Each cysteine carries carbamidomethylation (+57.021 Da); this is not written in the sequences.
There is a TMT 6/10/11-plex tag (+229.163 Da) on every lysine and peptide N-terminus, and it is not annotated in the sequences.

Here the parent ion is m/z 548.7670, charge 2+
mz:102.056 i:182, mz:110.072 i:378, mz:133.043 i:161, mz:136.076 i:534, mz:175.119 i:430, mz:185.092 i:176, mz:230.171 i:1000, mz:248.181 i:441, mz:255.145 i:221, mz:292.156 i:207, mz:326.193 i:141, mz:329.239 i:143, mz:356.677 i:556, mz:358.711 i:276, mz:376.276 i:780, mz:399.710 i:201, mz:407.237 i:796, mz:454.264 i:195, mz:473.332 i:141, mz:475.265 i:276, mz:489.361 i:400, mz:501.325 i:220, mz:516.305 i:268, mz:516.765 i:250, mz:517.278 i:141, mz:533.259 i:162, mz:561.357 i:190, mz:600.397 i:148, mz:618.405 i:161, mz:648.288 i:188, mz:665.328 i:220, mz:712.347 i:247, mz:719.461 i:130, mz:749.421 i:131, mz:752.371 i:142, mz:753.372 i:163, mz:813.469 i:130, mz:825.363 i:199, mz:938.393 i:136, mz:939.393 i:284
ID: ACGFCPR [90%]
Modifications: only the fixed ones
Explained intensity: 20%
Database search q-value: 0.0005
Precursor neutral mass: 1095.519 Da
Residues whose order the peaks leave open: A1-F4
Explained peaks: imm. C(cam) = 133.043, y1 = 175.119, intact tag = 230.171, y2-NH3 = 255.145, b4 = 665.328, b5 = 825.363
Likely co-fragmented peptide: DGMDNQGGYGSVGR/3 at m/z 547.92, with y5 = 475.265, b3 = 533.259, b4 = 648.288, y8 = 752.371

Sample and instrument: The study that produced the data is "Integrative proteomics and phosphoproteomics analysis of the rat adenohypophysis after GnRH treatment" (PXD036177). Biological source: Rattus norvegicus. The peptides result from digestion with trypsin. The instrument was Q Exactive HF, and the fragmentation method was HCD.